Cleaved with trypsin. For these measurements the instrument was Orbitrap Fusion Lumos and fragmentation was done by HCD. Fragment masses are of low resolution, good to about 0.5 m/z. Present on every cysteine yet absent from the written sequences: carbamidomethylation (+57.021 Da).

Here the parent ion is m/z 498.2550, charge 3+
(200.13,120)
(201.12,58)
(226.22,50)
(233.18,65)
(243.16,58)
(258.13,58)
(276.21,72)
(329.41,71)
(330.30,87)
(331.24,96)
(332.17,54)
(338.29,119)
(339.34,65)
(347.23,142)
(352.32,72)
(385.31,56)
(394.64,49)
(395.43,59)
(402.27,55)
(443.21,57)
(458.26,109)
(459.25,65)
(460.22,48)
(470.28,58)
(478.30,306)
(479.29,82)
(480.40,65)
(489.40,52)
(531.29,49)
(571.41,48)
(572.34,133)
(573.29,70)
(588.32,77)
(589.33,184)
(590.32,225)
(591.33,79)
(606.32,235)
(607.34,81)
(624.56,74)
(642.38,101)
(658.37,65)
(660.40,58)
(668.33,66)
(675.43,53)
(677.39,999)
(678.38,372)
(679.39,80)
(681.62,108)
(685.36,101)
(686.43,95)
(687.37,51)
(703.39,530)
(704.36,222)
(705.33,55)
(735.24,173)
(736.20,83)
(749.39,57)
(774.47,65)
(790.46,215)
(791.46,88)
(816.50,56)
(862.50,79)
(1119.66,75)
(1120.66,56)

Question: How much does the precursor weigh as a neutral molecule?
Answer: 1491.743 Da, the result of (m/z minus 1.00728) times 3.

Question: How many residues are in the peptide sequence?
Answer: Residue count: 13.

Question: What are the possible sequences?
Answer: MNKSELIAQMAEK (99%)

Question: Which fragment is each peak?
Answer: 276.21 [y2], 347.23 [y3], 478.30 [y4], 606.32 [y5], 677.39 [y6], 790.46 [y7], 1119.66 [y10], 624.56 [y11 2+], 681.62 [y12 2+], 590.32 [b5], 703.39 [b6], 352.32 [b6 2+], 816.50 [b7], 588.32 [y5-H2O], 589.33 [y5-NH3], 572.34 [b5-H2O], 685.36 [b6-H2O], 330.30 [y6-H2O 2+ or y3-NH3], 479.29 [y4 13C], 591.33 [b5 13C], 607.34 [y5 13C], 678.38 [y6 13C], 704.36 [b6 13C], 791.46 [y7 13C], 1120.66 [y10 13C]

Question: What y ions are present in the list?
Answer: y2, y3, y4, y5, y6, y7, y10, y11 and y12.

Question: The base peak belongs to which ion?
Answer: m/z 677.39 corresponds to y6, i.e. the last 6 residues (AQMAEK), charge 1+.

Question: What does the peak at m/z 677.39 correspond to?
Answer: The ion observed at m/z 677.39 is y6. It represents the last 6 residues (AQMAEK), charge 1+.